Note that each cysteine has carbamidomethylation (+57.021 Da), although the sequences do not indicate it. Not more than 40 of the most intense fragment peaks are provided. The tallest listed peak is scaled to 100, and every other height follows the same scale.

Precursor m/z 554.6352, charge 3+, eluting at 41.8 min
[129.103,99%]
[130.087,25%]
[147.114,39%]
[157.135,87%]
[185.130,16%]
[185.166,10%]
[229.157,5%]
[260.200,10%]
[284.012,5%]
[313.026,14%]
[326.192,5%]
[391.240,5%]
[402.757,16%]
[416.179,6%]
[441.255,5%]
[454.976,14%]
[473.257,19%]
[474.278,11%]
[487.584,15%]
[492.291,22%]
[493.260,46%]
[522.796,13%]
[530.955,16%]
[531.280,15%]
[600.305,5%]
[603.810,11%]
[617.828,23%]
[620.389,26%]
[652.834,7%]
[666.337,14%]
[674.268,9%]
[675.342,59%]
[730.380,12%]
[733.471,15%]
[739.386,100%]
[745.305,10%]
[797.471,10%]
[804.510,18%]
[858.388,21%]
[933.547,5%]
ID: AIKDGDEEALKTMIK
Probability correct: 99%
Competing matches: nothing close
Modifications: none
Elemental formula: C71H124N18O25S
Calculated monoisotopic mass: 1660.8706 Da
Error: +7.9 ppm
Share of listed intensity explained: 82%
Peak labels:
y1	147.114
y2	260.200
y3	391.240
y4	492.291
y5	620.389
y6	733.471
y7	804.510
y7++	402.757
y8	933.547
y11++	617.828
y12++	675.342
y13++	739.386
y13+++	493.260
y14+++	530.955
b2	185.130
b6	600.305
b8	858.388
y1-H2O	129.103
y1-NH3	130.087
y4-H2O	474.278
y9-H2O++	522.796
y12-H2O++	666.337
y13-H2O++	730.380
a2	157.135
KDGD internal	416.179

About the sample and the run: The sample derives from Homo sapiens. Enzyme used for proteolysis: trypsin. Ions fragmented via HCD.